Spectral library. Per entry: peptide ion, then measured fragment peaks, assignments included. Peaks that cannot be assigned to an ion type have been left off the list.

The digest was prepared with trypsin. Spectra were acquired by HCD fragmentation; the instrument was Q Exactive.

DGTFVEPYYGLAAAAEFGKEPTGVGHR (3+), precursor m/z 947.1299
219.149 18 internal FV-CO
221.128 8 internal TF-CO
229.118 7 internal VE
233.128 16 internal PY-CO
246.108 9 a3
247.144 11 internal FV
249.123 8 internal TF
256.093 49 b3-H2O
261.123 16 internal PY
274.103 46 b3
328.150 10 internal EPT
369.199 12 y3
393.177 6 a4
403.161 42 b4-H2O
421.172 20 b4
424.187 9 internal PYY
481.208 10 internal PYYG
492.246 6 a5
502.231 10 b5-H2O
520.240 10 b5
594.292 10 internal PYYGL
631.271 7 b6-H2O
665.329 9 internal PYYGLA
723.389 39 y7
799.408 7 y16++
852.433 15 y8
884.460 14 y18++
965.992 11 y19++
966.494 16 y19++ 13C
980.529 5 y9
1037.549 20 y10
1047.524 5 y20++
1048.026 8 y20++ 13C
1087.547 6 y21-NH3++
1096.050 65 y21++
1096.552 100 y21++ 13C
1151.566 14 y22-H2O++
1152.067 24 y22-NH3++
1160.572 20 y22++
1161.073 32 y22++ 13C
1184.618 21 y11
1210.105 10 y23++
1210.607 17 y23++ 13C
1313.661 17 y12
1384.697 28 y13
1455.734 28 y14
1526.771 25 y15
1597.808 23 y16
1767.916 9 y18
Match probability: 0.99

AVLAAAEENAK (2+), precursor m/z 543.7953
84.045 6 immonium E-H2O
84.081 16 immonium K-NH3
86.097 100 immonium L/I
87.056 2 immonium N
102.055 8 immonium E
115.087 5 internal AA-CO
129.102 19 y1-H2O
130.086 6 y1-NH3
143.082 7 internal AA
143.118 87 a2
147.113 11 y1
157.133 25 internal LA-CO
171.113 79 b2
185.128 26 internal LA
185.165 4 internal VL-CO
201.087 4 internal AE
213.160 3 internal VL
214.118 4 internal AAA
218.150 4 y2
256.165 8 internal LAA
272.124 2 internal AAE
284.197 32 b3
315.166 5 y3-NH3
327.203 4 internal LAAA
327.239 3 a4
332.193 15 y3
343.161 2 internal AAAE
355.234 7 b4
443.225 3 y4-H2O
461.235 9 y4
590.278 11 y5
661.315 23 y6
732.352 45 y7
803.389 40 y8
916.473 21 y9
Match probability: 0.99

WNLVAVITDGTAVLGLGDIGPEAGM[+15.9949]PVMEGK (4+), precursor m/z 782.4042
217.082 8 internal TD
227.102 22 internal PE
228.134 17 internal NL
284.103 19 b2-NH3
284.123 14 internal GPE
284.196 8 internal LVA
286.139 18 internal LGD
298.139 12 internal PEA
301.129 55 b2
315.166 27 y3-H2O
327.201 14 internal NLV
330.672 7 y6++
333.174 18 y3
343.161 40 internal GLGD
355.160 9 internal GPEA
398.239 16 internal NLVA
414.213 31 b3
464.217 38 y4
513.277 12 b4
549.268 10 y11-CH4SO++
567.291 12 b5-NH3
581.267 31 y11++
584.317 23 b5
609.778 21 y12++
655.391 8 a6
660.338 100 y6
666.364 21 b6-NH3
683.388 45 b6
779.446 13 b7-NH3
796.470 13 b7
800.395 17 y8-CH4SO
807.369 9 y7
864.392 40 y8
871.431 9 y9-CH4SO
935.431 27 y9
1064.475 10 y10
1097.526 19 y11-CH4SO
1152.601 11 b11-H2O
1154.542 23 y12-CH4SO
1161.526 29 y11
1218.548 31 y12
1223.640 10 b12-H2O
1224.643 13 b12-H2O 13C
1241.648 9 b12
1331.627 7 y13
Match probability: 0.99

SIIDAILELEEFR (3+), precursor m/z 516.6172
120.081 35 immonium F
158.092 9 y1-NH3
173.128 100 a2
175.118 30 y1
183.112 5 b2-H2O
187.071 3 internal DA
201.123 34 b2
215.139 18 internal LE-CO
227.175 3 internal II
229.118 28 internal ID
243.134 17 internal LE
259.091 3 internal EE
300.155 42 internal IDA
305.160 12 y2-NH3
314.206 3 b3
322.186 43 y2
342.201 3 internal IID
411.223 13 b4-H2O
413.238 12 internal IIDA
429.233 3 b4
433.218 5 y3-H2O
451.229 31 y3
482.260 30 b5-H2O
500.271 25 b5
562.262 9 y4-H2O
580.271 61 y4
595.344 10 b6-H2O
613.356 4 b6
693.356 62 y5
804.384 15 y6-H2O
822.395 42 y6
935.481 26 y7
1234.628 3 y10
Match probability: 0.99